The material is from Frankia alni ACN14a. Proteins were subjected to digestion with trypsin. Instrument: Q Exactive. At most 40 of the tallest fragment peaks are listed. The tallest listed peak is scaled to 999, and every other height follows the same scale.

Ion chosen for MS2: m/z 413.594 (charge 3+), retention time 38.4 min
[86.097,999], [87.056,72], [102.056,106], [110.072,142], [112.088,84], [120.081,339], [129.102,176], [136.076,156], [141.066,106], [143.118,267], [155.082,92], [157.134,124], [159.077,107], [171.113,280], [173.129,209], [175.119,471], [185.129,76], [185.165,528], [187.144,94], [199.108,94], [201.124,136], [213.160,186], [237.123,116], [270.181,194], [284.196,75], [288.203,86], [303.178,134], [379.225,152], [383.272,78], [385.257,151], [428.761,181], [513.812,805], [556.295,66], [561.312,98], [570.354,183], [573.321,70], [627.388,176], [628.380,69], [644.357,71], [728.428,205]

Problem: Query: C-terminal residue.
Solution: R, that is, arginine.

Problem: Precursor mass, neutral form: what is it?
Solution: 1237.760 Da = 3 × (m/z − 1.00728).

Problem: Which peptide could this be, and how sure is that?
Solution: VLGLVLAGGAGRR
Estimated confidence: firm, 99%
Other possibilities: nothing close

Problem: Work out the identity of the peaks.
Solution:
Imm-L/I 86.097
Imm-R-NH3 112.088
internal LG-CO 143.118
internal LA-CO 157.134
internal LG 171.113
y1 175.119
internal LA 185.129
a2 185.165
b2 213.160
b3 270.181
internal LGL 284.196
y8²⁺ 379.225
y9²⁺ 428.761
y11²⁺ 513.812
y6-NH3 556.295
y12²⁺ 570.354
y6 573.321
y7 644.357

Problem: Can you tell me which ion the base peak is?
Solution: Ion Imm-L/I is the peak at m/z 86.097: the immonium ion of leucine or isoleucine.